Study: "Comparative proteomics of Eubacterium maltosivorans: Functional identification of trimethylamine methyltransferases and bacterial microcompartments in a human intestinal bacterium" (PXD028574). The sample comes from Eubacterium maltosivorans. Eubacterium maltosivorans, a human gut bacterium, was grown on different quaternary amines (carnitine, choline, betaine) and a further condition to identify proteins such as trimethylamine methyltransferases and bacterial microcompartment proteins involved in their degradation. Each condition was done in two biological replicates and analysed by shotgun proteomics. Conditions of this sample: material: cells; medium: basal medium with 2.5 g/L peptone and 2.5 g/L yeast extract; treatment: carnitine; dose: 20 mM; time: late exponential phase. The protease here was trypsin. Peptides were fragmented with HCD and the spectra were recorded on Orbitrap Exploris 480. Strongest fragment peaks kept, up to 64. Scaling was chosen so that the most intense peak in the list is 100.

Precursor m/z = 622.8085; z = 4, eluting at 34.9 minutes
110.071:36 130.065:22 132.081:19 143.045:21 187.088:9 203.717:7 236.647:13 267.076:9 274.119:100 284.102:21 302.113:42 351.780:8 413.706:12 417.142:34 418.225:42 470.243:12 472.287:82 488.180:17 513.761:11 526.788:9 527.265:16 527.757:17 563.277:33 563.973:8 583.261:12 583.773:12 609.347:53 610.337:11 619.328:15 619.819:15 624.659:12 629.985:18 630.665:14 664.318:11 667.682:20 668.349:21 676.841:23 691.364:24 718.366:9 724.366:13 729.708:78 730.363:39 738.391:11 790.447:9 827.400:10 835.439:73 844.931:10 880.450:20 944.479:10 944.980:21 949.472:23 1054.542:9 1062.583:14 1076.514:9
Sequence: DWDAIQAFRDHALNPEHPVTR [99%]
Modifications: none | Formula: C110H162N34O33 | Monoisotopic mass: 2487.2044 Da | Bonds covered: 12 of 20 | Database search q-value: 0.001 | Species: Eubacterium maltosivorans | Neutral mass: 2487.205 Da | Termini: one end was not made by the enzyme | Order taken from the database: D1-W2, F8-A12, P18-R21
Fragment matches:
y4	472.287
y4++	236.647
y5	609.347
y6	738.391
y7	835.439
y7++	418.225
y8	949.472
y9	1062.583
y14++	844.931
y15++	880.450
y16++	944.479
y16+++	629.985
y17+++	667.682
y18+++	691.364
y19+++	729.708
b2	302.113
b3	417.142
b4	488.180
b14++	827.400
b2-H2O	284.102
b5-H2O	583.261
a2	274.119
immonium H	110.071
y16++ isotope	944.980